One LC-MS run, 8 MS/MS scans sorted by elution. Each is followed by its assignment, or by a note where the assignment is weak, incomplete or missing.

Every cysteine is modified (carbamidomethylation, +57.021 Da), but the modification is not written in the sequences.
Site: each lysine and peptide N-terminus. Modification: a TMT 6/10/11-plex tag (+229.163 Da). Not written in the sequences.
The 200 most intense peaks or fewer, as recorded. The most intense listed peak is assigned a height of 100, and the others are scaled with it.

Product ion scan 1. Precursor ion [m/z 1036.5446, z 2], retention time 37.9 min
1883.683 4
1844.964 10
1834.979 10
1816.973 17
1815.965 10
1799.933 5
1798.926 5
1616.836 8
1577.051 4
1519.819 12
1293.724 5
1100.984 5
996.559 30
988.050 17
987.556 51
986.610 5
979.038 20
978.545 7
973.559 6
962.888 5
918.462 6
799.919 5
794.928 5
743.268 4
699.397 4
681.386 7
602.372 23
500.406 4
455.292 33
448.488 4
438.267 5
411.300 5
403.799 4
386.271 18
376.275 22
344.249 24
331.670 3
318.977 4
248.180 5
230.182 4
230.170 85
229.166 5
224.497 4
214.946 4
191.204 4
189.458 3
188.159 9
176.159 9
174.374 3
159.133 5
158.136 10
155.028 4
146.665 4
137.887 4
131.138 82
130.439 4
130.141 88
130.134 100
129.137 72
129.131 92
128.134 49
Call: RS[+79.9663]PESCSKPEK - high, 98%
Calculated monoisotopic mass: 2071.0742 Da
Peak annotations: 128.134 (reporter ion), 129.131 (reporter ion), 129.137 (reporter ion), 130.134 (reporter ion), 130.141 (reporter ion), 131.138 (reporter ion), 230.170 (tag ion), 376.275 (y(1)), 386.271 (b(1)), 455.292 (b(2)-H3PO4), 602.372 (y(3)), 681.386 (b(4)-H3PO4), 794.928 (y(10)-H3PO4 2+), 799.919 (b(10)-H3PO4 2+), 987.556 (p-H3PO4 2+), 988.050 (p-H3PO4 2+ isotope), 1293.724 (y(7)), 1519.819 (y(9))

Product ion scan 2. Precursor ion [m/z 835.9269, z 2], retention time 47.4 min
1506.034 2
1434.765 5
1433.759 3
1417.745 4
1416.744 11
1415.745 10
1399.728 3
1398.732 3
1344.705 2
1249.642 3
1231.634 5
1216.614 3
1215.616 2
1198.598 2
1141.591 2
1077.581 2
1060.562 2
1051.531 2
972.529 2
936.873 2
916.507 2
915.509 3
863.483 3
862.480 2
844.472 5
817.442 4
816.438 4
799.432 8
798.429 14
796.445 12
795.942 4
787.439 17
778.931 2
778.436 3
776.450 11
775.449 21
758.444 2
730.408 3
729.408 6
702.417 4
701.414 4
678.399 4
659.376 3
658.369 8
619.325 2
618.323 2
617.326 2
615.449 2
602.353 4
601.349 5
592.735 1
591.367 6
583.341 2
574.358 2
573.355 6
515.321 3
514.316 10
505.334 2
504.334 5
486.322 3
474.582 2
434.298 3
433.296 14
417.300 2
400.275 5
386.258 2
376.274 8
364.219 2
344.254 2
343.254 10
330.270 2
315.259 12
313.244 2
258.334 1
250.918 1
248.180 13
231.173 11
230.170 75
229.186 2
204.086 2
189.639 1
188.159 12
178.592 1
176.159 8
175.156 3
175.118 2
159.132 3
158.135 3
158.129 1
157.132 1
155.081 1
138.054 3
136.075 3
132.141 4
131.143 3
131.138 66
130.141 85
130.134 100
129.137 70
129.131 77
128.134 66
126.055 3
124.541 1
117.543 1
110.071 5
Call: LGNSGAS[+79.9663]PSSAGK - high, 98%
Calculated monoisotopic mass: 1669.8442 Da
Peak annotations: 128.134 (reporter ion), 129.131 (reporter ion), 129.137 (reporter ion), 130.134 (reporter ion), 130.141 (reporter ion), 131.138 (reporter ion), 131.143 (reporter ion), 132.141 (reporter ion isotope), 230.170 (tag ion), 231.173 (tag ion isotope), 315.259 (a(1)), 343.254 (b(1)), 344.254 (b(1) isotope), 376.274 (y(1)), 400.275 (b(2)), 433.296 (y(2)), 434.298 (y(2) isotope), 486.322 (a(3)), 504.334 (y(3)), 505.334 (y(3) isotope), 514.316 (b(3)), 515.321 (b(3) isotope), 573.355 (y(4)-H2O), 574.358 (y(4)-H2O isotope), 583.341 (b(4)-H2O), 591.367 (y(4)), 601.349 (b(4)), 602.353 (b(4) isotope), 658.369 (b(5)), 659.376 (b(5) isotope), 678.399 (y(5)), 701.414 (a(6)), 729.408 (b(6)), 730.408 (b(6) isotope), 775.449 (y(6)), 776.450 (y(6) isotope), 798.429 (b(7)-H3PO4), 799.432 (b(7)-H3PO4 isotope), 844.472 (y(7)-H3PO4), 915.509 (y(8)-H3PO4), 916.507 (y(8)-H3PO4 isotope), 972.529 (y(9)-H3PO4)

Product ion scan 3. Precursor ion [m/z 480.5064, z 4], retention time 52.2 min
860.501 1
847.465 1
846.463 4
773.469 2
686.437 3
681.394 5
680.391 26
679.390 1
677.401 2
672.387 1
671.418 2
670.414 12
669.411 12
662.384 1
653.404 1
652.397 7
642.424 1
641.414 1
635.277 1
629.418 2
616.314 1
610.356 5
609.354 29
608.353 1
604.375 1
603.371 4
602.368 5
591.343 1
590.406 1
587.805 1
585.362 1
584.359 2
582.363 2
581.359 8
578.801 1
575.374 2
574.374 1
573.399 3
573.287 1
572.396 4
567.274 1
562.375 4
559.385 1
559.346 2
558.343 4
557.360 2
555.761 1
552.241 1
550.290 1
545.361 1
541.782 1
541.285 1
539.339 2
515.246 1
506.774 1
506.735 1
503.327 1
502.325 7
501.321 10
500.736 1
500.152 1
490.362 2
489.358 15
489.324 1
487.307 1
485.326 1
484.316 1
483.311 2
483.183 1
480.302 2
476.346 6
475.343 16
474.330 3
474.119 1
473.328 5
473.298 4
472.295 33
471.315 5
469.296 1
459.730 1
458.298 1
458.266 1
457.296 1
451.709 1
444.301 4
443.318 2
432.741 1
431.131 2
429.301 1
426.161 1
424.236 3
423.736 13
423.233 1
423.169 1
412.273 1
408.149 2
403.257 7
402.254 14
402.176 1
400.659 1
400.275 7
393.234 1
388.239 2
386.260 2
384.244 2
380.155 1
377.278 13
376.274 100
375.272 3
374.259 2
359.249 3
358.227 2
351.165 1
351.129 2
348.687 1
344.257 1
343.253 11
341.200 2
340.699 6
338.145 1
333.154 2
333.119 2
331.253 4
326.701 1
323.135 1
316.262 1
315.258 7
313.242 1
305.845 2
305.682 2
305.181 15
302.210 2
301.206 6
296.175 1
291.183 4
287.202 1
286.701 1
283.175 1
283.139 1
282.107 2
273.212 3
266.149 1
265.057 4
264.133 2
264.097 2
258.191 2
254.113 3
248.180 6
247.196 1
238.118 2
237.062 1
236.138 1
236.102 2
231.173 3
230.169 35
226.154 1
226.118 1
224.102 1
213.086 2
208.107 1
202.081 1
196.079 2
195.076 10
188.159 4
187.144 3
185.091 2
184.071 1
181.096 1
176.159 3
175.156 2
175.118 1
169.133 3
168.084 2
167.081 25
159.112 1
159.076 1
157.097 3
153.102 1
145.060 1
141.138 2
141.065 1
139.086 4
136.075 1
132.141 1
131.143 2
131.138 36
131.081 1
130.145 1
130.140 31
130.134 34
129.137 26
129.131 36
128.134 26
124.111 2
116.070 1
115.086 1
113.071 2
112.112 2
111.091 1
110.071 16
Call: IEHAPS[+79.9663]PSSGGTLK - fairly high, 85%; else IEHAPSPSSGGT[+79.9663]LK - very low, 10%
The peaks do not settle the modification site.
Calculated monoisotopic mass: 1917.9967 Da
Peak annotations (first sequence): 110.071 (immonium H), 128.134 (reporter ion), 129.131 (reporter ion), 129.137 (reporter ion), 130.134 (reporter ion), 130.140 (reporter ion), 130.145 (reporter ion), 131.081 (int GT-CO), 131.138 (reporter ion), 131.143 (reporter ion), 132.141 (reporter ion isotope), 141.065 (int GT-H2O), 145.060 (int SG), 157.097 (int PS-CO), 159.076 (int GT), 167.081 (int PS-H2O), 168.084 (int PS-H2O isotope), 184.071 (int SGG-H2O), 185.091 (int PS), 202.081 (int SGG), 230.169 (tag ion), 231.173 (tag ion isotope), 237.062 (int PS[+79.9663]-CO), 265.057 (int PS[+79.9663]), 286.701 (y(3)-H2O 2+), 296.175 (b(3)-H2O 2+), 305.181 (b(3) 2+), 305.682 (b(3) 2+ isotope), 315.258 (a(1)), 316.262 (a(1) isotope), 338.145 (int EHA), 340.699 (b(4) 2+), 341.200 (b(4) 2+ isotope), 343.253 (b(1)), 344.257 (b(1) isotope), 359.249 (y(1)-NH3), 376.274 (y(1)), 377.278 (y(1) isotope), 423.736 (b(6)-H3PO4 2+), 424.236 (b(6)-H3PO4 2+ isotope), 444.301 (a(2)), 472.295 (b(2)), 473.298 (b(2) isotope), 489.358 (y(2)), 490.362 (y(2) isotope), 555.761 (b(8)-H2O 2+), 572.396 (y(3)-H2O), 573.399 (y(3)-H2O isotope), 581.359 (a(3)), 582.363 (a(3) isotope), 587.805 (b(10)-H3PO4 2+), 590.406 (y(3)), 591.343 (b(3)-H2O), 609.354 (b(3)), 610.356 (b(3) isotope), 616.314 (b(11)-H3PO4 2+), 629.418 (y(4)-H2O), 652.397 (a(4)), 653.404 (a(4) isotope), 662.384 (b(4)-H2O), 680.391 (b(4)), 681.394 (b(4) isotope), 686.437 (y(5)-H2O), 773.469 (y(6)-H2O), 846.463 (b(6)-H3PO4), 847.465 (b(6)-H3PO4 isotope), 860.501 (y(7)-H2O)

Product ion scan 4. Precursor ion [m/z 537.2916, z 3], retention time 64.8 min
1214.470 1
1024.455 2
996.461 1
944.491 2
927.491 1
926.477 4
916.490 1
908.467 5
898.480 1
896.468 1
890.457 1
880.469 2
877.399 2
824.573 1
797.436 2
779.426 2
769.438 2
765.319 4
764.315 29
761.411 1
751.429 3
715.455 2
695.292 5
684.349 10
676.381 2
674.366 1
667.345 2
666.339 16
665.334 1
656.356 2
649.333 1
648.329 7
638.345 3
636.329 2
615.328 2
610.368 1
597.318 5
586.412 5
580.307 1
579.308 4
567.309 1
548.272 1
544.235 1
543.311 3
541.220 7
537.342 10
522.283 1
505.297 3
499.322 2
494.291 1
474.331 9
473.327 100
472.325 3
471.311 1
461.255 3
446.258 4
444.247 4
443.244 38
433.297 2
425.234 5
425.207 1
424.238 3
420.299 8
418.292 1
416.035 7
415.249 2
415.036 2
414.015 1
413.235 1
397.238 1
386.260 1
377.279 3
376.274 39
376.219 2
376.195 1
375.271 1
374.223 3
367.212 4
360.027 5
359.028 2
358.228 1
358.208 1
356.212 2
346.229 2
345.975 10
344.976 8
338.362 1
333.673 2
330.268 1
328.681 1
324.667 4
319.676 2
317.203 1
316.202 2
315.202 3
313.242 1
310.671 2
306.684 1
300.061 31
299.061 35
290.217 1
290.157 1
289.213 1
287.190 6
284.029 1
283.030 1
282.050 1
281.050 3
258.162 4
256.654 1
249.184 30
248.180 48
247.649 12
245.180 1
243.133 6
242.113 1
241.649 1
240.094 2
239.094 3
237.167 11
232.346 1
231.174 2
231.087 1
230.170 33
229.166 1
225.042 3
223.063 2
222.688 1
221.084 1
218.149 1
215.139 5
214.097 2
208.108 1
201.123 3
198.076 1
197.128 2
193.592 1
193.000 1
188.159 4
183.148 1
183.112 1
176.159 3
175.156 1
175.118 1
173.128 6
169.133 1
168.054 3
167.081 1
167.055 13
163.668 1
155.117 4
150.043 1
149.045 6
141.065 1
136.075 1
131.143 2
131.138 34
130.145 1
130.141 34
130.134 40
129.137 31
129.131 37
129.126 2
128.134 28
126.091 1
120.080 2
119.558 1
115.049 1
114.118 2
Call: GSS[+79.9663]PGSLEIPK - high, 98%
Calculated monoisotopic mass: 1608.8530 Da
Peak annotations: 128.134 (reporter ion), 129.126 (reporter ion), 129.131 (reporter ion), 129.137 (reporter ion), 130.134 (reporter ion), 130.141 (reporter ion), 130.145 (reporter ion), 131.138 (reporter ion), 131.143 (reporter ion), 173.128 (int SL-CO), 183.112 (int SL-H2O), 201.123 (int SL), 215.139 (int LE-CO), 230.170 (tag ion), 231.174 (tag ion isotope), 237.167 (y(2) 2+), 242.113 (int PGS), 243.133 (int LE), 287.190 (b(1)), 346.229 (a(2)), 356.212 (b(2)-H2O), 358.228 (y(4) 2+), 374.223 (b(2)), 376.274 (y(1)), 377.279 (y(1) isotope), 443.244 (b(3)-H3PO4), 444.247 (b(3)-H3PO4 isotope), 473.327 (y(2)), 474.331 (y(2) isotope), 541.220 (b(3)), 586.412 (y(3)), 597.318 (b(5)-H3PO4), 684.349 (b(6)-H3PO4), 695.292 (b(5)), 715.455 (y(4)), 764.315 (b(6)-H2O), 765.319 (b(6)-H2O isotope), 797.436 (b(7)-H3PO4), 877.399 (b(7)-H2O), 926.477 (b(8)-H3PO4), 996.461 (a(8)), 1024.455 (b(8))

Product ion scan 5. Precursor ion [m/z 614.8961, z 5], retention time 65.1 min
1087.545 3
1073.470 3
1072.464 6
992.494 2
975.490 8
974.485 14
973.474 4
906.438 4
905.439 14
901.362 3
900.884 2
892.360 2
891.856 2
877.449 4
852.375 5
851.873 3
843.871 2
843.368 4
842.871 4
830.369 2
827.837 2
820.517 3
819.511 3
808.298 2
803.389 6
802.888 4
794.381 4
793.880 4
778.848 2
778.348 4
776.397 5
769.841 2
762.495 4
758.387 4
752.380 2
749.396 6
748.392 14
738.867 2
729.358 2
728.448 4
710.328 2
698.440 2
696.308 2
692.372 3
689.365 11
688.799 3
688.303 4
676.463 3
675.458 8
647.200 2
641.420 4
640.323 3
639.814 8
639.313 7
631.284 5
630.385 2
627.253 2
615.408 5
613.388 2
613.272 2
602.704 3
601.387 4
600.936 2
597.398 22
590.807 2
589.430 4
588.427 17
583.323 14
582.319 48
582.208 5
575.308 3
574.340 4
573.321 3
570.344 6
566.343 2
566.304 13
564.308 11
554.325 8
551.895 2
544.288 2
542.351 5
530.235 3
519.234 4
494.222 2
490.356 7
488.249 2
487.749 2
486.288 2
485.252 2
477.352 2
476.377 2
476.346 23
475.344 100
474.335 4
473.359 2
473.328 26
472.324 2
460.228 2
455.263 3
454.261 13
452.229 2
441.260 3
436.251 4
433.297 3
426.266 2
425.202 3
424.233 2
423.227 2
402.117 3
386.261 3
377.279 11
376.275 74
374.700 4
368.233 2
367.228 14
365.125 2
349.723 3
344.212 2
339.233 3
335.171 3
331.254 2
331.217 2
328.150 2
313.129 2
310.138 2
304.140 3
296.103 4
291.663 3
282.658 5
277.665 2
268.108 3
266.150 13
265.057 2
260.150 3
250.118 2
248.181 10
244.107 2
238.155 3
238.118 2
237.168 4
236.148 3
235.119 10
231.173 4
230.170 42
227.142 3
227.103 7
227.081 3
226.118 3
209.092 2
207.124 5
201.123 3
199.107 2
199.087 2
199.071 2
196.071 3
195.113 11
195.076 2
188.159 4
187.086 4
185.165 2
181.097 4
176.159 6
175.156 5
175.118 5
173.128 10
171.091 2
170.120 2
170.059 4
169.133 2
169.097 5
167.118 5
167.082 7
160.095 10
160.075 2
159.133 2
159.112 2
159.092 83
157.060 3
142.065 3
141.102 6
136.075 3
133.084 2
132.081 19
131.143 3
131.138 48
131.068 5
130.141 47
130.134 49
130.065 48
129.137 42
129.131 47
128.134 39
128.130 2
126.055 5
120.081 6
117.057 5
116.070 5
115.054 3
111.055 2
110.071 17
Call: HSQPS[+79.9663]PEPHS[+79.9663]PTEPPAWGSSIVK - high, 98%
Calculated monoisotopic mass: 3069.4404 Da
Peak annotations: 110.071 (immonium H), 128.130 (reporter ion), 128.134 (reporter ion), 129.131 (reporter ion), 129.137 (reporter ion), 130.134 (reporter ion), 130.141 (reporter ion), 131.138 (reporter ion), 131.143 (reporter ion), 141.102 (int PA-CO), 159.092 (immonium W), 167.118 (int PP-CO), 169.097 (int PA), 173.128 (int SI-CO), 181.097 (int PT-H2O), 195.113 (int PP), 199.107 (int PT), 201.123 (int SI), 207.124 (int PH-CO), 209.092 (int PE-H2O), 226.118 (int QP), 227.103 (int PE), 230.170 (tag ion), 231.173 (tag ion isotope), 235.119 (int PH), 244.107 (int WG), 265.057 (int PS[+79.9663]), 266.150 (int PPA), 282.658 (b(3)-H2O 2+), 291.663 (b(3) 2+), 310.138 (int PTE-H2O), 328.150 (int PTE), 339.233 (a(1)), 367.228 (b(1)), 368.233 (b(1) isotope), 374.700 (b(5)-H3PO4 2+), 376.275 (y(1)), 377.279 (y(1) isotope), 402.117 (int PHS[+79.9663]), 423.227 (b(6)-H3PO4 2+), 425.202 (int PTEP), 426.266 (a(2)), 436.251 (b(2)-H2O), 452.229 (int PPAW), 454.261 (b(2)), 455.263 (b(2) isotope), 475.344 (y(2)), 476.346 (y(2) isotope), 477.352 (y(2) 2nd isotope), 487.749 (b(7)-H3PO4 2+), 488.249 (b(7)-H3PO4 2+ isotope), 554.325 (a(3)), 564.308 (b(3)-H2O), 582.319 (b(3)), 583.323 (b(3) isotope), 588.427 (y(3)), 589.430 (y(3) isotope), 675.458 (y(4)), 676.463 (y(4) isotope), 688.303 (b(10)-H3PO4 2+), 688.799 (b(10)-H3PO4 2+ isotope), 748.392 (b(5)-H3PO4), 749.396 (b(5)-H3PO4 isotope), 762.495 (y(5)), 819.511 (y(6)), 851.873 (b(13)-H3PO4 2+), 852.375 (b(13)-H3PO4 2+ isotope), 891.856 (b(13)-H2O 2+), 892.360 (b(13)-H2O 2+ isotope), 974.485 (b(7)-H3PO4), 975.490 (b(7)-H3PO4 isotope), 1072.464 (b(7)), 1073.470 (b(7) isotope)

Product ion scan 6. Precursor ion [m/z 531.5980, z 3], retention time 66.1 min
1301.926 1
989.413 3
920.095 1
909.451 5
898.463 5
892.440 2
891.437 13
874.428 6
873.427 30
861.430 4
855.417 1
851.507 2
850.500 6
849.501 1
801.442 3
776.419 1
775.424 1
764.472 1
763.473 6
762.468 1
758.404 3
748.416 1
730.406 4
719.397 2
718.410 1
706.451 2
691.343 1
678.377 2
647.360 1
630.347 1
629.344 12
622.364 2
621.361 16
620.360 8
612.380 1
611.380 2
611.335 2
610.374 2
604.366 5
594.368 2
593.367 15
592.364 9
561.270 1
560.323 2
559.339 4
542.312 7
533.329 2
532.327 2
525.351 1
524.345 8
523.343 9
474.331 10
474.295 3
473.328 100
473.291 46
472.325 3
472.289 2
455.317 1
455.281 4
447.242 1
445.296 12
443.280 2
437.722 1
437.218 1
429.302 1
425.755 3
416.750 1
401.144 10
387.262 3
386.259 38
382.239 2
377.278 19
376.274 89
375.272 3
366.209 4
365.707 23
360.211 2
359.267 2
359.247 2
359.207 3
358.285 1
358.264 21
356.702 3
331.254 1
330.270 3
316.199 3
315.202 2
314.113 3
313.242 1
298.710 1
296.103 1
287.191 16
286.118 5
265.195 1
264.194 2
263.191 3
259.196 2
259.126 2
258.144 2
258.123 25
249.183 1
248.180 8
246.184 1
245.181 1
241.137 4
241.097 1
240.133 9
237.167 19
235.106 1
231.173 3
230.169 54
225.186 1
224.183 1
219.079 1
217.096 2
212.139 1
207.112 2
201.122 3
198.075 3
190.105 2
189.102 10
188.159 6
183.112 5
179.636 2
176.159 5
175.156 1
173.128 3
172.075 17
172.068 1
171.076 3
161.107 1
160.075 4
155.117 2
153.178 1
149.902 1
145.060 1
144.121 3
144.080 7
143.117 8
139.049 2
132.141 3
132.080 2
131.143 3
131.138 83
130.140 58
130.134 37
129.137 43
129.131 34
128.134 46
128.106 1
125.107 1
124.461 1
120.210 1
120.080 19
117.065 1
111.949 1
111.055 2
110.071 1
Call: GVSSS[+79.9663]FDMPK - fairly high, 95%
Calculated monoisotopic mass: 1591.7723 Da
Peak annotations: 120.080 (immonium F), 128.134 (reporter ion), 129.131 (reporter ion), 129.137 (reporter ion), 130.134 (reporter ion), 130.140 (reporter ion), 131.138 (reporter ion), 131.143 (reporter ion), 132.141 (reporter ion isotope), 230.169 (tag ion), 231.173 (tag ion isotope), 237.167 (y(2) 2+), 259.196 (a(1)), 287.191 (b(1)), 358.264 (a(2)), 359.247 (y(1)-NH3), 376.274 (y(1)), 377.278 (y(1) isotope), 386.259 (b(2)), 387.262 (b(2) isotope), 445.296 (a(3)), 455.281 (b(3)-H2O), 455.317 (y(2)-H2O), 473.291 (b(3)), 473.328 (y(2)), 474.295 (b(3) isotope), 474.331 (y(2) isotope), 532.327 (a(4)), 542.312 (b(4)-H2O), 560.323 (b(4)), 604.366 (y(3)), 629.344 (b(5)-H3PO4), 630.347 (b(5)-H3PO4 isotope), 719.397 (y(4)), 891.437 (b(7)-H3PO4), 892.440 (b(7)-H3PO4 isotope), 989.413 (b(7))

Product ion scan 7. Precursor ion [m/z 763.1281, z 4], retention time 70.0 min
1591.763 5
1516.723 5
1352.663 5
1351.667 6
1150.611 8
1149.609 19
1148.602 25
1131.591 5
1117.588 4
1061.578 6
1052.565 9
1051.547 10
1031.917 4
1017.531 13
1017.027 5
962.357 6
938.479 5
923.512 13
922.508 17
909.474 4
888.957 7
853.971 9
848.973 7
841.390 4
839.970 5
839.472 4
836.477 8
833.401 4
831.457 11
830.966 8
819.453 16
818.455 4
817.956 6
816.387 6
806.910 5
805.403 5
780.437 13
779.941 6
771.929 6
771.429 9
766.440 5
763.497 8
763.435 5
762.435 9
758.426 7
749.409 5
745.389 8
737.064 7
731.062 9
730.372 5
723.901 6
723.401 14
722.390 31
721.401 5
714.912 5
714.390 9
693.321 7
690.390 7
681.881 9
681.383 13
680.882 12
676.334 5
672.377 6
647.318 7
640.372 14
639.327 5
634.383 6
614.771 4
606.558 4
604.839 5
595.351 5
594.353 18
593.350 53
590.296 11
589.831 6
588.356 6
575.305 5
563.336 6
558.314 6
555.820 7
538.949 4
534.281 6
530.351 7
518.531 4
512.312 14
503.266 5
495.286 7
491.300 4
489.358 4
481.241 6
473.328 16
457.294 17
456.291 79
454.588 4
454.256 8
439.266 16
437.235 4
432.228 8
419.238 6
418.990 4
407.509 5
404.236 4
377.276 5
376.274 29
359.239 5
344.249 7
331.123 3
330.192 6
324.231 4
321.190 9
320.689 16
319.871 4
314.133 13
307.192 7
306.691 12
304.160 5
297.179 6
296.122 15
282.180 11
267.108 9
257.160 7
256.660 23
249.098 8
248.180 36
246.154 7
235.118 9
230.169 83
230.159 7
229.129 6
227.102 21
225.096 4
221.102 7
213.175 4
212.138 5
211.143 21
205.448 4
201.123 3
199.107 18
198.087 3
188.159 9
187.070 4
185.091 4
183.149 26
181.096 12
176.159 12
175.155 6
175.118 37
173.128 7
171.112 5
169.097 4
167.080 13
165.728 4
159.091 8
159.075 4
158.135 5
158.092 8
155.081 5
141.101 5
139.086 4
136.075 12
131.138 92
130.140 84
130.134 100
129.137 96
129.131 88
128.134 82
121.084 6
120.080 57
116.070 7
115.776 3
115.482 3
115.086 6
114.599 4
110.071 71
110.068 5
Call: RGS[+79.9663]QPSTPRLS[+79.9663]PTFPESIEHPLAR - medium, 65%; else RGS[+79.9663]QPSTPRLSPT[+79.9663]FPESIEHPLAR - very low, 15%; else RGS[+79.9663]QPST[+79.9663]PRLSPTFPESIEHPLAR - very low, 10%; else RGS[+79.9663]QPS[+79.9663]TPRLSPTFPESIEHPLAR - very low, 5%
The peaks do not settle the modification site.
Peak annotations (first sequence): 110.071 (immonium H), 120.080 (immonium F), 121.084 (immonium F isotope), 128.134 (reporter ion), 129.131 (reporter ion), 129.137 (reporter ion), 130.134 (reporter ion), 130.140 (reporter ion), 131.138 (reporter ion), 158.092 (y(1)-NH3), 175.118 (y(1)), 229.129 (y(2)-NH3), 230.169 (tag ion), 246.154 (y(2)), 256.660 (b(3)-H3PO4 2+), 257.160 (b(3)-H3PO4 2+ isotope), 282.180 (int PLA), 296.122 (int PES-H2O), 297.179 (y(5) 2+), 314.133 (int PES), 320.689 (b(4)-H3PO4 2+), 321.190 (b(4)-H3PO4 2+ isotope), 359.239 (y(3)), 419.238 (int HPLA), 439.266 (y(4)-NH3), 456.291 (y(4)), 457.294 (y(4) isotope), 512.312 (b(3)-H3PO4), 589.831 (b(9)-H3PO4 2+), 593.350 (y(5)), 594.353 (y(5) isotope), 595.351 (y(5) 2nd isotope), 639.327 (y(11)-H2O 2+), 640.372 (b(4)-H3PO4), 676.334 (y(17) 3+), 693.321 (int PESIEH), 722.390 (y(6)), 922.508 (y(8)), 923.512 (y(8) isotope), 1051.547 (y(9)), 1148.602 (y(10)), 1149.609 (y(10) isotope), 1150.611 (y(10) 2nd isotope)

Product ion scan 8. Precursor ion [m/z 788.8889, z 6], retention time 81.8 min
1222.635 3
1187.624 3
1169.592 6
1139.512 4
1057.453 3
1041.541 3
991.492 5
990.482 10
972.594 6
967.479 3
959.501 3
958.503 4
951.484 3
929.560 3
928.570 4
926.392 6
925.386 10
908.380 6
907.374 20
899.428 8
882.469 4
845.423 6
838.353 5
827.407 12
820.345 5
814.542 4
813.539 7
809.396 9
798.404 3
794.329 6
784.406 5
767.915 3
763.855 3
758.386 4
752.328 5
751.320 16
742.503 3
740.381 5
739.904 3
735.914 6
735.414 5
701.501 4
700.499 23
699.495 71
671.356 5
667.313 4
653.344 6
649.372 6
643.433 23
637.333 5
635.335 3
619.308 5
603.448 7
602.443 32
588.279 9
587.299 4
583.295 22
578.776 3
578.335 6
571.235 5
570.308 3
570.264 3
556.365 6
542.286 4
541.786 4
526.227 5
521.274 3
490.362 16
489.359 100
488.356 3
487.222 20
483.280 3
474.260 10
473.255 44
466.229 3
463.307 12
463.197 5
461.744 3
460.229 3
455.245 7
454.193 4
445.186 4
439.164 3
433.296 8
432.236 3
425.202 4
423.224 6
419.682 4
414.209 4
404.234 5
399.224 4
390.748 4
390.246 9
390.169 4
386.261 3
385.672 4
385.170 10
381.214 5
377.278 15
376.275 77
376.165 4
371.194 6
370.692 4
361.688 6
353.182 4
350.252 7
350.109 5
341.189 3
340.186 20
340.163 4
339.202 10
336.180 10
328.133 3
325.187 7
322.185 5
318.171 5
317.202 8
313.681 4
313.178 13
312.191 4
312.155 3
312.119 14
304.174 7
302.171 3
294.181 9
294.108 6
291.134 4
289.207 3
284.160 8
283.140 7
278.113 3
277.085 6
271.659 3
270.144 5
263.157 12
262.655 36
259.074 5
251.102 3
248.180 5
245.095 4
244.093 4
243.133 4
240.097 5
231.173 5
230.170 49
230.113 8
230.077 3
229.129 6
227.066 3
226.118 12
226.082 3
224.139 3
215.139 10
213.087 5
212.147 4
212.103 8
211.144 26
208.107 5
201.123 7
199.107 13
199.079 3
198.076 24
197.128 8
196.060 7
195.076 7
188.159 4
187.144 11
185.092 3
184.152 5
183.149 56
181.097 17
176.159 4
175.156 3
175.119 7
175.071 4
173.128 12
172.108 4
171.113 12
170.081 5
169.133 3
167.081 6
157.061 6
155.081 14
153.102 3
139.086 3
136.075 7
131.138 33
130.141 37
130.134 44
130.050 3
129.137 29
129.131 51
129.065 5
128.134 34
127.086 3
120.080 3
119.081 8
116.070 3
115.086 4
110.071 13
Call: SSS[+79.9663]PTSS[+79.9663]LTQPIEM[+15.9949]PTLSSSPTEERPTVGPGQQDNPLLK - very low, 30%; else SSS[+79.9663]PTSSLT[+79.9663]QPIEM[+15.9949]PTLSSSPTEERPTVGPGQQDNPLLK - very low, 15%; else SSS[+79.9663]PTSSLTQPIEM[+15.9949]PTLSSS[+79.9663]PTEERPTVGPGQQDNPLLK - very low, 15%
The peaks do not settle the modification site.
Peak annotations (first sequence): 128.134 (reporter ion), 129.131 (reporter ion), 129.137 (reporter ion), 130.134 (reporter ion), 130.141 (reporter ion), 131.138 (reporter ion), 212.103 (int GPG), 230.170 (tag ion), 231.173 (tag ion isotope), 283.140 (int PGQ), 284.160 (int TLS-H2O), 289.207 (a(1)), 294.181 (int PTL-H2O), 302.171 (int TLS), 312.191 (int PTL), 317.202 (b(1)), 325.187 (int NPL), 339.202 (int QPI), 340.163 (int GPGQ), 340.186 (int PIE), 341.189 (int PIE isotope), 350.252 (y(4) 2+), 376.275 (y(1)), 377.278 (y(1) isotope), 390.169 (int IEM[+15.9949]), 399.224 (int PTLS), 404.234 (b(2)), 473.255 (b(3)-H3PO4), 474.260 (b(3)-H3PO4 isotope), 487.222 (int PIEM[+15.9949]), 489.359 (y(2)), 490.362 (y(2) isotope), 526.227 (int PGQQD), 570.308 (b(4)-H3PO4), 571.235 (b(3)), 602.443 (y(3)), 603.448 (y(3) isotope), 671.356 (b(5)-H3PO4), 699.495 (y(4)), 700.499 (y(4) isotope), 701.501 (y(4) 2nd isotope), 751.320 (b(5)-H2O), 752.328 (b(5)-H2O isotope), 758.386 (b(6)-H3PO4), 813.539 (y(5)), 814.542 (y(5) isotope), 838.353 (b(6)-H2O), 925.386 (b(7)-H3PO4), 926.392 (b(7)-H3PO4 isotope), 928.570 (y(6)), 1139.512 (b(9)-H3PO4), 1187.624 (y(20)-H2O 2+)

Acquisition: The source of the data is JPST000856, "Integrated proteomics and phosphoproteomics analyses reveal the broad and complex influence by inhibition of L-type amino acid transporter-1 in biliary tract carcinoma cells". The sample originates from Homo sapiens. The sample: strain: KKU-100; material: biliary tract cancer cells; extract: IMAC phosphopeptide enrichment. Proteins were subjected to digestion with trypsin. Analysis was carried out on Q Exactive.